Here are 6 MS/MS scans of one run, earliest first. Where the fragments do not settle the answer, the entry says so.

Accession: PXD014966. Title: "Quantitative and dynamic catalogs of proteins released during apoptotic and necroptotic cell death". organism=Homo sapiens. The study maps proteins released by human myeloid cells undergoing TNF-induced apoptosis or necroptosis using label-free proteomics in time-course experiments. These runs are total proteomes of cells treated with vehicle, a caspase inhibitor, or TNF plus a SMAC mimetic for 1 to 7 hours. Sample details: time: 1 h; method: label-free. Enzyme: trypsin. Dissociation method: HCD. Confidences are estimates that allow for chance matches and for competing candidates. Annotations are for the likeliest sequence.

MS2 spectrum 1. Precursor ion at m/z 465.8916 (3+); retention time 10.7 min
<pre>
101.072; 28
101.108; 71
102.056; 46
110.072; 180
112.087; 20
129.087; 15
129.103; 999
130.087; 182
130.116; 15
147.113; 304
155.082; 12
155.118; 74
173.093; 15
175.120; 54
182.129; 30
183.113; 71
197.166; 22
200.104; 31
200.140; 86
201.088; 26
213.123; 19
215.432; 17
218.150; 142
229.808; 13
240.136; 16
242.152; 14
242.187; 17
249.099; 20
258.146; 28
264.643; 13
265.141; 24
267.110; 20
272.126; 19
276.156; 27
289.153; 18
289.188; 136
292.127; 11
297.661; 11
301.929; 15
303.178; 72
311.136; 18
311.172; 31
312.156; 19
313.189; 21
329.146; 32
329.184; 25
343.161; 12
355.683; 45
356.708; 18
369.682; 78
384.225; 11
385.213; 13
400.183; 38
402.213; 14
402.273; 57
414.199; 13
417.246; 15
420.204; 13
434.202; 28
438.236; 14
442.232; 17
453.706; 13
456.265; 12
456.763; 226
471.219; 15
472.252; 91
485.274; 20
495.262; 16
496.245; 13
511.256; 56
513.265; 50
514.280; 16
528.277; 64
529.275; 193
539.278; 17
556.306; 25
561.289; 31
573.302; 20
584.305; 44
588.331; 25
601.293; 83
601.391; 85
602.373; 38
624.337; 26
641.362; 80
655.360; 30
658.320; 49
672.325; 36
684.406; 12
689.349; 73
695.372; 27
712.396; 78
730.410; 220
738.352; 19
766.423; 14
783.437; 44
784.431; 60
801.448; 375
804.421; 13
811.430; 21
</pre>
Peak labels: y1 +R at 175.120; y2 +Q at 303.178; y4 +PE at 529.275; y4^2 at 265.141; y5 +E at 658.320; b4 at 472.252; b5 +E at 601.293; b6 +H at 738.352; b6^2 at 369.682; b7^2 +E at 434.202; y7-H2O^2 at 453.706; a5 at 573.302; imm Q at 101.072; imm E at 102.056; imm H at 110.072; imm R-NH3 at 112.087
Proposed peptide: RLSDEHEPEQR 99%
Mods: none; Explained intensity: 17%; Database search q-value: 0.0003; Order not shown by the fragments: R1-D4, P8-E9

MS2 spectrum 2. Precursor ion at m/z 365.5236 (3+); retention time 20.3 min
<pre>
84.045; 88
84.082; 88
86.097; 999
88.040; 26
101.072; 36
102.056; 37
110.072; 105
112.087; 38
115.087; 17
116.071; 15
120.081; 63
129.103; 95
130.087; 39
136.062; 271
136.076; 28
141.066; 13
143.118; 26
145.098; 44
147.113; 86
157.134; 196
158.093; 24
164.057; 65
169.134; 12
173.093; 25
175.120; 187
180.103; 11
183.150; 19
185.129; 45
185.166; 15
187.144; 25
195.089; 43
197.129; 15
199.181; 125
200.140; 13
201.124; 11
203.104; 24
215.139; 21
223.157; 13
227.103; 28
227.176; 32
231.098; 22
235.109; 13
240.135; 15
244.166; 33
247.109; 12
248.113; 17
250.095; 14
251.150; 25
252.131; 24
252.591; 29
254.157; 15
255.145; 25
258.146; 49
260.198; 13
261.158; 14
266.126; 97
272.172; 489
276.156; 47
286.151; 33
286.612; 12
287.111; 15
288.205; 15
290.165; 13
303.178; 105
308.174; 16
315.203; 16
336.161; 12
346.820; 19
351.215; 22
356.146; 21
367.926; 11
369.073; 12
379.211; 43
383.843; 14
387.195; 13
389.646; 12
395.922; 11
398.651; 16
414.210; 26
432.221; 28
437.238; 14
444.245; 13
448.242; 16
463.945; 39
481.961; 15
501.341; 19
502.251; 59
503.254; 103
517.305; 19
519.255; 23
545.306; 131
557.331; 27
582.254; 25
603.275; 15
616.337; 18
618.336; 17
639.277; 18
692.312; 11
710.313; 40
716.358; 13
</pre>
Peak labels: y1 +R at 175.120; y2 +P at 272.172; y5 +SED at 603.275; y6 +L at 716.358; b2 +LA at 185.129; b4 +GH at 379.211; b6^2 +LS at 290.165; y1-NH3 at 158.093; y2-NH3 at 255.145; a2 at 157.134; a4 at 351.215; int. GH at 195.089; int. LS at 201.124; int. HL-CO at 223.157; int. HL at 251.150; int. AGH at 266.126; int. GHL at 308.174; imm E-H2O at 84.045; imm L/I at 86.097; imm D at 88.040; imm E at 102.056; imm H at 110.072; imm R-NH3 at 112.087
Proposed peptide: LAGHLSEDPR 99%
Mods: none; Explained intensity: 50%; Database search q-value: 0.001; Order not shown by the fragments: L1-A2, G3-H4, E7-D8

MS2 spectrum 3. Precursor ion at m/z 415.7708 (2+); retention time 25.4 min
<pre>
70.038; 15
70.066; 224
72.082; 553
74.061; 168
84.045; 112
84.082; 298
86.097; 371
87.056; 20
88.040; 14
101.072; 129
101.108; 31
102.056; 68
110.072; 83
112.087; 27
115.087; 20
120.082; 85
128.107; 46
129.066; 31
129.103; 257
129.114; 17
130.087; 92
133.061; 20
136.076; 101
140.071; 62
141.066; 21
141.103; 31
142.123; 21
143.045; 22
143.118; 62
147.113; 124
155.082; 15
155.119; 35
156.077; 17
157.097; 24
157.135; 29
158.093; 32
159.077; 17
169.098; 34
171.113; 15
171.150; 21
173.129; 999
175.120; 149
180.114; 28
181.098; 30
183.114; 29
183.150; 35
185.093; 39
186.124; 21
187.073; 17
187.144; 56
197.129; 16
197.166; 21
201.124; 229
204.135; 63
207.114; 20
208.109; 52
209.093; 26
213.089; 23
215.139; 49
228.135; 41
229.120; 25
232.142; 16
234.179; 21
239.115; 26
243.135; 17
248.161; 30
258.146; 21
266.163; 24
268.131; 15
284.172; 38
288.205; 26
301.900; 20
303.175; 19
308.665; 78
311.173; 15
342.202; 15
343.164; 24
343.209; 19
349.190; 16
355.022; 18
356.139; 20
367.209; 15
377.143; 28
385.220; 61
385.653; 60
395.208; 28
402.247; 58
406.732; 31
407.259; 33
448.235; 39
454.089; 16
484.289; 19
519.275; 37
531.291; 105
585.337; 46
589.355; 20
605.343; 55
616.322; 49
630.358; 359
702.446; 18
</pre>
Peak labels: y1 +K at 147.113; y2 +T at 248.161; y5 +EVL at 589.355; y6 +L at 702.446; y1-H2O at 129.103; y1-NH3 at 130.087; y6-NH3^2 at 343.209; a1 at 101.108; precursor-NH3^2 at 407.259; imm V at 72.082; imm T at 74.061; imm E-H2O at 84.045; imm K-NH3 at 84.082; imm L/I at 86.097; imm E at 102.056
Proposed peptide: KLEVLTK 60%; other 40%

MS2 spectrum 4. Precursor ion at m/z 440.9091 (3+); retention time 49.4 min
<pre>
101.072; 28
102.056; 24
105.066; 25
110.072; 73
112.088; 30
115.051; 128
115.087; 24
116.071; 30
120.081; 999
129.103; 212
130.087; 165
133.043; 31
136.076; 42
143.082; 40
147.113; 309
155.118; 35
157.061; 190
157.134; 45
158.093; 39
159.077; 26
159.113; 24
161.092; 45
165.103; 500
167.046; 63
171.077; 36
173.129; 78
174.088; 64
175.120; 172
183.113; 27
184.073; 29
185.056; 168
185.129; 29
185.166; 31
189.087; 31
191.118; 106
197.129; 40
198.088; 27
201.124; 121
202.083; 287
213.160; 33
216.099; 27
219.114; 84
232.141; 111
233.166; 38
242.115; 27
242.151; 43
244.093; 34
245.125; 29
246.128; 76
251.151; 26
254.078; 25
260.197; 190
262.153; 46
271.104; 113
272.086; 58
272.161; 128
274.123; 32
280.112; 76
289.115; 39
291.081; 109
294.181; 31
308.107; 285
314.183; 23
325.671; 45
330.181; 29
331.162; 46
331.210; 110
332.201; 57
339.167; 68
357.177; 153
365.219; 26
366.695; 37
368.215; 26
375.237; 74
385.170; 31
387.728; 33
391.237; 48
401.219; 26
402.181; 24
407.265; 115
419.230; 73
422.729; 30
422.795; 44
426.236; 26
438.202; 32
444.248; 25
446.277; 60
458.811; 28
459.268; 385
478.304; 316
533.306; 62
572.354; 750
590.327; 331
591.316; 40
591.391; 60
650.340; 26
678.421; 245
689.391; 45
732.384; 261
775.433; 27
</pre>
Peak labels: y1 +R at 175.120; y2 +S at 262.153; y3 +I at 375.237; y4 +A at 446.277; y5 +S at 533.306; y6 +G at 590.327; y7 +V at 689.391; b2 +TS at 189.087; b4 +AA at 331.162; b5 +L at 444.248; y1-NH3 at 158.093; y2-NH3 at 245.125; b2-H2O at 171.077; b3-H2O at 242.115; b5-H2O at 426.236; a2 at 161.092; imm R-NH3 at 112.088
Proposed peptide: TSAALSTVGSAISR 90%
Mods: none; Explained intensity: 11%; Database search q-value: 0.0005; Order not shown by the fragments: T1-S2, S6-T7
Further peaks fit a co-eluting peptide: SNSLAFIK (2+), giving y1 at 147.113; b2 at 202.083; y2 at 260.197; b3 at 289.115; y3 at 407.265; y4 at 478.304; y5 at 591.391; y6 at 678.421

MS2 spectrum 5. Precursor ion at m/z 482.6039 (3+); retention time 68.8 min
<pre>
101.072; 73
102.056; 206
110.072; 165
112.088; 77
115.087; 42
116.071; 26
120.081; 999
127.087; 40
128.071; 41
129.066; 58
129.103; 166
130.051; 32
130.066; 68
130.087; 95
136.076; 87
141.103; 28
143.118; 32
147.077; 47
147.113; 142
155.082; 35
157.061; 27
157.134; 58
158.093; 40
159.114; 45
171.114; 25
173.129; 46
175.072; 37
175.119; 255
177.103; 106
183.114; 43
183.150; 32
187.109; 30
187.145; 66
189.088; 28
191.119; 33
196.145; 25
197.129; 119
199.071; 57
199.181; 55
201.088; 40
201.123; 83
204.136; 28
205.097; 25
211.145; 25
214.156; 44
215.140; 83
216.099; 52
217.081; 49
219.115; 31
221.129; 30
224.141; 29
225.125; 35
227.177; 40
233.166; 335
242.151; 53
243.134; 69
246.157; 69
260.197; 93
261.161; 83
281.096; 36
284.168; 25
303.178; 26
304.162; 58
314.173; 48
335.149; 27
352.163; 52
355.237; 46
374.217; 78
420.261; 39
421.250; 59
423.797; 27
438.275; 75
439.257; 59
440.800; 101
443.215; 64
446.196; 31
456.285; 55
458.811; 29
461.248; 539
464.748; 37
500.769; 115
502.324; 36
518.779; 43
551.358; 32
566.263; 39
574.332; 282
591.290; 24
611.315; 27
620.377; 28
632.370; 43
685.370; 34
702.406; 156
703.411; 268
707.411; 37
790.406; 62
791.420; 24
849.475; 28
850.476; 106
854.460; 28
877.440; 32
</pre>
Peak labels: y1 +R at 175.119; y2 +A at 246.157; y3 +Q at 374.217; y4 +S at 461.248; y5 +L at 574.332; y7 +SE at 790.406; y8 +S at 877.440; b2 +QL at 242.151; b3 +L at 355.237; b4 +T at 456.285; y1-NH3 at 158.093; y6-H2O at 685.370; b2-H2O at 224.141; b2-NH3 at 225.125; b4-H2O at 438.275; b4-NH3 at 439.257; b5-H2O at 551.358; b8-H2O at 854.460; a1 at 101.072; a2 at 214.156; imm E at 102.056; imm R-NH3 at 112.088
Proposed peptide: QLLTLSSELSQAR 99%
Mods: none; Explained intensity: 28%; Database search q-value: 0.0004; Order not shown by the fragments: Q1-L2, S7-E8

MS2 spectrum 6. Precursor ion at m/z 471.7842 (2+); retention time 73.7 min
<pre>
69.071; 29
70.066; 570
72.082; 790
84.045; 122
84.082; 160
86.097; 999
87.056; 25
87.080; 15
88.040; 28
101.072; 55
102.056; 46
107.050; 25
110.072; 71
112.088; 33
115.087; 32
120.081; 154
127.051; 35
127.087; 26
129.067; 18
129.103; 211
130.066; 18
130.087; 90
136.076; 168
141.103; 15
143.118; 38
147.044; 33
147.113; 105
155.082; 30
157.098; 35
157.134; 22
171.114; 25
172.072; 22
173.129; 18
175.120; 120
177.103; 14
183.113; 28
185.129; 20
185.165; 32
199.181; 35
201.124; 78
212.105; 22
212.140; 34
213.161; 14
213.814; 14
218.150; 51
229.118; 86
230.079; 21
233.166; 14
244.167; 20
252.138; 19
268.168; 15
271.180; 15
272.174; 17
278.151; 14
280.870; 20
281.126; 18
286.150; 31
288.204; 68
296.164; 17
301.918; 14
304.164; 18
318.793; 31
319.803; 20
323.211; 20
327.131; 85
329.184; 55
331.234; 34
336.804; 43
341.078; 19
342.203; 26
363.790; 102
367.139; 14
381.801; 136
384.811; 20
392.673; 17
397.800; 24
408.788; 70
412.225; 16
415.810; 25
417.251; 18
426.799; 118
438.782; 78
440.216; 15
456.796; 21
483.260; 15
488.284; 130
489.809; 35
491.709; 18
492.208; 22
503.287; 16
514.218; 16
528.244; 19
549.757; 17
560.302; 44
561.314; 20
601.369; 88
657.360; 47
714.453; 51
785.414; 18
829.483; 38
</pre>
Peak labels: y1 +R at 175.120; y2 +L at 288.204; y3 +E at 417.251; y4 +A at 488.284; y5 +I at 601.369; y6 +I at 714.453; y7 +D at 829.483; b2 +ID at 229.118; b3 +I at 342.203; y2-NH3 at 271.180; a2 at 201.124; imm E-H2O at 84.045; imm L/I at 86.097; imm D at 88.040; imm E at 102.056; imm R-NH3 at 112.088
Proposed peptide: IDIIAELR 99%
Mods: none; Explained intensity: 30%; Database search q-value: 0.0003; Order not shown by the fragments: none